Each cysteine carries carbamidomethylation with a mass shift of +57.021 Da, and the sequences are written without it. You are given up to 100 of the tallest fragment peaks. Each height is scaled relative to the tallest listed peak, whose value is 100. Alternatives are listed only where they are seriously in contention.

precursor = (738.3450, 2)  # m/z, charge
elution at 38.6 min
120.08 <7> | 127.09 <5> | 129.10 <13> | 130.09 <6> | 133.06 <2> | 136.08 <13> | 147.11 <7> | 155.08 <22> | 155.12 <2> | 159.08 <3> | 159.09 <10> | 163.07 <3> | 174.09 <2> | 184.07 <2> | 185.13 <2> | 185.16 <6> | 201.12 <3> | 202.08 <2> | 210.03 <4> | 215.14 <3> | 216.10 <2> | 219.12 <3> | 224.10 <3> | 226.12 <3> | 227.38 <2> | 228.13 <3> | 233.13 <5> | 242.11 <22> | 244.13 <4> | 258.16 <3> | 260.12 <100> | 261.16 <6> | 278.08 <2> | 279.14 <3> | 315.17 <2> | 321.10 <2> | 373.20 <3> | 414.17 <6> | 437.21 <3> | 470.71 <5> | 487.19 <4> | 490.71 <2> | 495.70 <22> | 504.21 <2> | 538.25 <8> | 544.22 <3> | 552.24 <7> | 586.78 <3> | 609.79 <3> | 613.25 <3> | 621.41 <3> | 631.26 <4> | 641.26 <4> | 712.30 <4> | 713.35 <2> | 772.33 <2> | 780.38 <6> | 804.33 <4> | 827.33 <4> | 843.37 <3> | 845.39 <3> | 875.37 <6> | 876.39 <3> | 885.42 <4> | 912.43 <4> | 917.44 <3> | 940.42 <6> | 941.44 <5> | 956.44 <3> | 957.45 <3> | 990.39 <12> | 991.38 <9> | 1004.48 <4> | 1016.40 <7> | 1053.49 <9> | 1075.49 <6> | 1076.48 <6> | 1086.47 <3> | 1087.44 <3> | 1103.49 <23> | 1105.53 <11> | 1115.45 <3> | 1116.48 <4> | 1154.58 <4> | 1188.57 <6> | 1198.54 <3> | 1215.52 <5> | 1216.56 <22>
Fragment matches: y2+ +GS (163.07), y3+ +P (260.12), y4+ +L (373.20), b5+ (504.21), b7+ +YH (804.33), b8+ +A (875.37), b9+ +D (990.39), b9++ (495.70), b10+ +L (1103.49), b10++ (552.24), b11+ +L (1216.56), y3-H2O+ (242.11), b11-H2O+ (1198.54), a2+ (233.13), a11+ (1188.57), int PG-CO (127.09), int PG (155.08), int PAG (226.12), int HADL (437.21), int DYHA (487.19), int PAGDYH (641.26), imm. Y (136.08)
Best candidate: YPAGDYHADLLPGS
Confidence: 99%
Could also be: none found
Chemical formula: C67H94N16O22 | Theoretical neutral mass: 1474.6729 Da | Intensity explained: 51% | Cleavages seen: 7 of 13 | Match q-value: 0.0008 | Protein: Intermembrane phospholipid transport system ATP-binding protein MlaF (mlaF, P63388) | Residues: 256-269 | Observed mass: 1474.675 Da

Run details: The study's record names Escherichia coli and Saccharomyces cerevisiae. The sample: material: recombinant Trx-Pol32 RBM (aa 248-264) fusion protein expressed in E. coli; treatment: in vitro kinase reaction with TAP-tagged Cdc7. The digesting enzyme was trypsin. Spectra from Orbitrap Exploris 480, fragmentation method HCD.